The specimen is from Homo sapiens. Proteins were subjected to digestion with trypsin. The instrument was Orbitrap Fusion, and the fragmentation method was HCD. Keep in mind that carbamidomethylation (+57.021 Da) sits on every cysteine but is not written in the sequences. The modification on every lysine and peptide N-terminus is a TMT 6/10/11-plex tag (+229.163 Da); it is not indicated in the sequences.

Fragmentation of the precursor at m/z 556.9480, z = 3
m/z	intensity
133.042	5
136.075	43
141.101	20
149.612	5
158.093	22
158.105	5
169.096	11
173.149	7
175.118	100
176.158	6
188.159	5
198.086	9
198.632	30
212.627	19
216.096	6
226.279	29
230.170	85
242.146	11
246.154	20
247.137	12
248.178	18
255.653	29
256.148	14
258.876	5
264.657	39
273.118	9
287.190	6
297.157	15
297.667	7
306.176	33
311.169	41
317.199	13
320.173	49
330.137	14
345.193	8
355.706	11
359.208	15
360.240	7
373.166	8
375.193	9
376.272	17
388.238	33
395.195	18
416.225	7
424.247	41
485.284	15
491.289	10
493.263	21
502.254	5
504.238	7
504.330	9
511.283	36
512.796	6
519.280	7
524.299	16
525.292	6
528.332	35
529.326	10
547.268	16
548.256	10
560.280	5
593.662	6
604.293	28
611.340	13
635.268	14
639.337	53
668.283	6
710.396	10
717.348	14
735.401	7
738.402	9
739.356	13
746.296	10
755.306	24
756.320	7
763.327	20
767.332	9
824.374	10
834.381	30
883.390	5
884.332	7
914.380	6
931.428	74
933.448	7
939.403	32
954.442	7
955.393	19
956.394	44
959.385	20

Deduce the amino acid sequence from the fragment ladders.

In neutral form, the 3+ precursor at m/z 556.9480 has a mass of 1667.822 Da.

The y ladder begins at 19.018 (water plus a proton) and is read from the C-terminus:
y1 175.118: +156.100 = R
y2 246.154: +71.036 = A
y3 375.193: +129.039 = E
y4 504.238: +129.045 = E
y5 635.268: +131.030 = M
y6 763.327: +128.059 = Q
y7 834.381: +71.054 = A
y8 931.428: +97.047 = P
Delta (MH+ - last y): 737.40 = a gap of unknown composition

b series (read from the N-terminus; start 1.007, a proton):
b1 287.190: +286.183 = G with the terminal +229.16
b2 424.247: +137.057 = H
b3 511.283: +87.036 = S
b4 639.337: +128.054 = Q
b5 738.402: +99.065 = V

Matched to GHSQVPAQMEEAR, 1667.825 Da calc.

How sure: 0.99
Annotated peaks: 158.09 [y1-17], 175.12 [y1], 212.63 [b2(2+)], 230.17 [whole tag], 246.15 [y2], 247.14 [b3-18(2+)], 256.15 [b3(2+)], 287.19 [b1], 311.17 [b4-18(2+)], 320.17 [b4(2+)], 373.17 [y6-18(2+)], 375.19 [y3], 424.25 [b2], 493.26 [b3-18], 504.24 [y4], 511.28 [b3], 611.34 [a4], 635.27 [y5], 639.34 [b4], 738.40 [b5], 739.36 [b12-17(2+)], 746.30 [y6-17], 763.33 [y6], 834.38 [y7], 914.38 [y8-17], 931.43 [y8]